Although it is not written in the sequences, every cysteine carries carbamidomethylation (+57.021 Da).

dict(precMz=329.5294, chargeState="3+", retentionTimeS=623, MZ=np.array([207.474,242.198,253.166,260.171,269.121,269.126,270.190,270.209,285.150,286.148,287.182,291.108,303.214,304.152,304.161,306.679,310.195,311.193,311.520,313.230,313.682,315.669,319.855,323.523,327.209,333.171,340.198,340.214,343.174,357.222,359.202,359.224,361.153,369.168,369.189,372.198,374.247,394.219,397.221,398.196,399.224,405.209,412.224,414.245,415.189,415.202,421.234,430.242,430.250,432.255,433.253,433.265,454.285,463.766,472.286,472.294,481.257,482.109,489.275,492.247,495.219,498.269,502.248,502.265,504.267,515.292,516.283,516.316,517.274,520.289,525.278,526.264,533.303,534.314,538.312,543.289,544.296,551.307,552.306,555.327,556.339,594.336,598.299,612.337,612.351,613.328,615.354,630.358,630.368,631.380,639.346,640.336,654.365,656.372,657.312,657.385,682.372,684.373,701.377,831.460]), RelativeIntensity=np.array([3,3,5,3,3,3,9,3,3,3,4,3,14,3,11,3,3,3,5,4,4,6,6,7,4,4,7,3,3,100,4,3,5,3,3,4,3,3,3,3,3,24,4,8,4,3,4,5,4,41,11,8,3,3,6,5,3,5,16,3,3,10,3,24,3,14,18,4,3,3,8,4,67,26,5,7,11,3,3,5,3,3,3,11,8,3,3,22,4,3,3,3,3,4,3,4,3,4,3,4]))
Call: RISPTERK
Certainty: firm
Calculated monoisotopic mass: 985.5669 Da; Precursor error: -0.5 ppm; Share of listed intensity explained: 48%; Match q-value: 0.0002; Source protein: pyruvate, phosphate dikinase (NEF87_001511, A0ABY6HRP1); Protein's organism: Candidatus Lokiarchaeum; Precursor neutral mass: 985.566 Da; Order not fixed by the main ion series: R1-I2, R7-K8
Fragment ions: 242.198 -> a2, 253.166 -> b2-NH3, 270.190 -> b2, 286.148 -> int. ER, 303.214 -> y2, 306.679 -> y5-H2O(2+), 323.523 -> p-H2O(3+), 340.198 -> b3-NH3, 357.222 -> b3, 359.202 -> y6(2+), 399.224 -> int. ISPT, 412.224 -> b7-NH3(2+), 414.245 -> y3-H2O, 432.255 -> y3, 454.285 -> b4, 515.292 -> y4-H2O, 516.283 -> y4-NH3, 533.303 -> y4, 555.327 -> b5, 612.351 -> y5-H2O, 613.328 -> y5-NH3, 630.358 -> y5, 656.372 -> a6, 684.373 -> b6

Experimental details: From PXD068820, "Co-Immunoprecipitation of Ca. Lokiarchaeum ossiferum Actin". The sample derives from Candidatus Lokiarchaeum ossiferum. Mild formaldehyde crosslinking, detergent lysis, anti-Lokiactin or IgG magnetic-bead IP; on-bead LysC/trypsin digestion, C18 StageTips; nanoLC (Aurora C18, 60 min gradient) on timsTOF HT in DDA-PASEF mode; FragPipe label-free quantification. Sample details: material: formaldehyde-crosslinked cell lysate; treatment: IgG beads (control); extract: immunoprecipitation, on-bead digest. Protease: trypsin. Spectra were acquired on timsTOF HT.